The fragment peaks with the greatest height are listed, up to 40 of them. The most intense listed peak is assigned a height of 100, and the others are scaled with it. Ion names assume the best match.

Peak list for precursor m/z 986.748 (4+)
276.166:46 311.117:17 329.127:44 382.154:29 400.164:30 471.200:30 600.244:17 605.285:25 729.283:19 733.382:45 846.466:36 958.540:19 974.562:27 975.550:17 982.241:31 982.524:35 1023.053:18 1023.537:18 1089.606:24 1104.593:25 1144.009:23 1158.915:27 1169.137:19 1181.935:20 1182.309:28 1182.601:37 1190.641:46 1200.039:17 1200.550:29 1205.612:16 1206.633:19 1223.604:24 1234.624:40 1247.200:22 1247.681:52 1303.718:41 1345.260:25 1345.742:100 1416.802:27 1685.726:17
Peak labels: 276.17 [y2]; 605.29 [y5]; 733.38 [y6]; 846.47 [y7]; 974.56 [y8]; 1089.61 [y9]; 1190.64 [y10]; 1303.72 [y11]; 1416.80 [y12]; 958.54 [y16++]; 1023.05 [y17++]; 1104.59 [y18++]; 1181.94 [y29+++]; 1205.61 [y30+++]; 1144.01 [b19++]; 1200.55 [b20++]; 1223.60 [b31+++]; 982.24 [precursor-H2O++++]
Interpretation: SLEAQ[Deamidated]AEKYSQKEDKYEEEIKILTDKLKEAETR (confidence 0.45); SLEAQAEKYSQ[Deamidated]KEDKYEEEIKILTDKLKEAETR (confidence 0.40)
Localization is not certain.
From protein: Tropomyosin alpha-3 chain (TPM3, P06753); Location: 207-239; Precursor neutral mass: 3942.963 Da

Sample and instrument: Species of origin: Homo sapiens. Experimental condition: clinical group: rheumatoid arthritis; material: CD14+ monocytes; method: LC-MS/MS Q Exactive. Proteins were digested with trypsin. Ion dissociation was performed by HCD.